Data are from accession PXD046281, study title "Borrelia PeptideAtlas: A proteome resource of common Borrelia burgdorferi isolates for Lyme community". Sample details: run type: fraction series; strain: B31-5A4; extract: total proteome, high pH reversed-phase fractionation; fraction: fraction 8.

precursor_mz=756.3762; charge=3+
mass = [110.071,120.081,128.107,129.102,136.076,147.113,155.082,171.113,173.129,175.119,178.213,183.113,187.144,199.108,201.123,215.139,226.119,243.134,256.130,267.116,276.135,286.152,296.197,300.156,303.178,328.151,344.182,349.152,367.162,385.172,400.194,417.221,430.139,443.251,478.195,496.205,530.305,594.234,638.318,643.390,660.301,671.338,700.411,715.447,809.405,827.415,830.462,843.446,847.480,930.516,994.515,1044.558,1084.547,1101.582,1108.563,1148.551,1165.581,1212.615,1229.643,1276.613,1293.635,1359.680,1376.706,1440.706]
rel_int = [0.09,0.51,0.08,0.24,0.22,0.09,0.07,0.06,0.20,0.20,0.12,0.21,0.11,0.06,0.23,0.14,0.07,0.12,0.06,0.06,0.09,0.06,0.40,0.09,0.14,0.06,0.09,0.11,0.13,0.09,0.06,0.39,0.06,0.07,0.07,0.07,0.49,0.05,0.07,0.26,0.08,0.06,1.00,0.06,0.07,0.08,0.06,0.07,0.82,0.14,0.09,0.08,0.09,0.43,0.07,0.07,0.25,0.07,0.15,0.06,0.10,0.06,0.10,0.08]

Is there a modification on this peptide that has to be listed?
Yes, the peptide is modified: oxidation on M13.

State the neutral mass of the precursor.
Evaluating 3 × (m/z − 1.00728) gives 2266.107 Da.

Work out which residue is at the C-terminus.
Arginine, R.

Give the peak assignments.
mz,ion
175.12,y1
303.18,y2
417.22,y3
530.31,y4
643.39,y5
700.41,y6
847.48,y7
994.52,y8
1108.56,y9
1165.58,y10
1293.64,y11
1440.71,y12
201.12,b2
443.25,b4
827.42,b8
286.15,y2-NH3
400.19,y3-NH3
930.52,y8-CH4SO
1044.56,y9-CH4SO
1101.58,y10-CH4SO
1148.55,y10-NH3
1229.64,y11-CH4SO
1276.61,y11-NH3
1376.71,y12-CH4SO
183.11,b2-H2O
296.20,b3-H2O
809.41,b8-H2O
173.13,a2
155.08,int GP
171.11,int GL
187.14,int TL-CO
199.11,int PT
215.14,int TL
243.13,int LE
256.13,int GPT
276.14,int FQ
300.16,int LEG
328.15,int PTE
344.18,int TLE
385.17,int EGPT
660.30,int PTEFQG
120.08,F immonium

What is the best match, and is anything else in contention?
VTLEGPTEFQGNM(ox)FGLLNQR
Confidence: confident, 99%
Not ruled out: none close